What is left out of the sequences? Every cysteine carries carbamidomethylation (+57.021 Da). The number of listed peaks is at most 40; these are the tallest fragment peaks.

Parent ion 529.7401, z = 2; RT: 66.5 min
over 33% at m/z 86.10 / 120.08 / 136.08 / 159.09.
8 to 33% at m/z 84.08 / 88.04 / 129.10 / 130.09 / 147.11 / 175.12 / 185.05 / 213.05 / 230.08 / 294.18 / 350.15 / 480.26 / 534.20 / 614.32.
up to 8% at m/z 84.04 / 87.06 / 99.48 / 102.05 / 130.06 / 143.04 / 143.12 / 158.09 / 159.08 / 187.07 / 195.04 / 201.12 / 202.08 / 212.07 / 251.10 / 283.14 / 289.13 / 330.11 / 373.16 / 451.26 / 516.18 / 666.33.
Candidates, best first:
- DNYWWFK (prob. 0.99)
Mods: none; Calculated mass: 1057.4658 Da; Share of listed intensity explained: 59%; Protein match: Uncharacterized protein (PTTT1_LOCUS24127, A0A8J9SMD7); Protein positions: 343-349; Observed mass: 1057.466 Da; Residues the ladder does not order: D1-N2
Assignments: 84.08 K-NH3 immonium, 87.06 N immonium, 88.04 a1, 120.08 F immonium, 129.10 y1-H2O, 130.09 y1-NH3, 136.08 Y immonium, 147.11 y1, 159.09 W immonium, 202.08 a2, 212.07 b2-H2O, 213.05 b2-NH3, 230.08 b2, 294.18 y2, 350.15 int. YW, 373.16 int. WW, 480.26 y3, 666.33 y4

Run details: Organism of origin: Phaeodactylum tricornutum. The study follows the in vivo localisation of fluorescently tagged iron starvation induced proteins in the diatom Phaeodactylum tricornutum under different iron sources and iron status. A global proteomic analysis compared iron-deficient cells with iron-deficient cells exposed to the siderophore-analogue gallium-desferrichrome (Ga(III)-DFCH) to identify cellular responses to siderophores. Sample details: material: cells. Proteins were cut into peptides with trypsin. Note that the instrument was Q Exactive Plus.